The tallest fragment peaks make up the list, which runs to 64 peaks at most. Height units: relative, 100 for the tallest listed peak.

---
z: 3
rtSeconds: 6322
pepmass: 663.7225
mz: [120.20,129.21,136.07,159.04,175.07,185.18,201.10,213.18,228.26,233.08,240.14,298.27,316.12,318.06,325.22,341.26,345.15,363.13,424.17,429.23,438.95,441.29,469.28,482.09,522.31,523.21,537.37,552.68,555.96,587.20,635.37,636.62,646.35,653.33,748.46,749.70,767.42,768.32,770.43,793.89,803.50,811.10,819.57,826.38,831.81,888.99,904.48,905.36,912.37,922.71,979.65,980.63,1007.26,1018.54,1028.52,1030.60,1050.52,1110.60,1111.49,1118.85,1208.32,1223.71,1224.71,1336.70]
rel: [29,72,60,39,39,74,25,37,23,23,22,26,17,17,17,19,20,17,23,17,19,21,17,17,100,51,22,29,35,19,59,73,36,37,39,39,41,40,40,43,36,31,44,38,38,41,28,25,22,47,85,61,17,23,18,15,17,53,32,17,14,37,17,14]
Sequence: IVQQIAILMGCAILPHLR (99%)
Calculated mass: 1988.1427 Da
Intensity explained: 43%
Backbone bonds with an ion: 13 of 17
Protein match: Splicing factor 3B subunit 1 (Sf3b1, Q99NB9)
Protein positions: 667-684
Species: Mus musculus
Neutral mass: 1988.146 Da
Order not shown by the fragments: I1-V2, I5-A6, P15-L17
Annotated peaks: {"y1": 175.07, "y4": 522.31, "y5": 635.37, "y6": 748.46, "y7": 819.57, "y8": 922.71, "y9": 979.65, "y10": 1110.60, "y10^2": 555.96, "y11": 1223.71, "y12": 1336.70, "y16^2": 888.99, "b2": 213.18, "b3": 341.26, "b4": 469.28, "b6": 653.33, "y8-18": 904.48, "a2": 185.18, "a4": 441.29, "y9 13C": 980.63, "y10 13C": 1111.49, "y11 13C": 1224.71}

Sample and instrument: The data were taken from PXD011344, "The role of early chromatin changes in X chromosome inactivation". In terms of species, the sample is from Mus musculus. Sample details: strain: TX1072 female embryonic stem cell line or derived clone; material: embryonic stem cell nuclear extract; extract: anti-FLAG immunoprecipitation, on-bead digest. The digesting enzyme was trypsin. Instrument: Orbitrap Fusion; fragmentation: HCD. Low-resolution MS/MS; allow 0.5 m/z on fragment masses.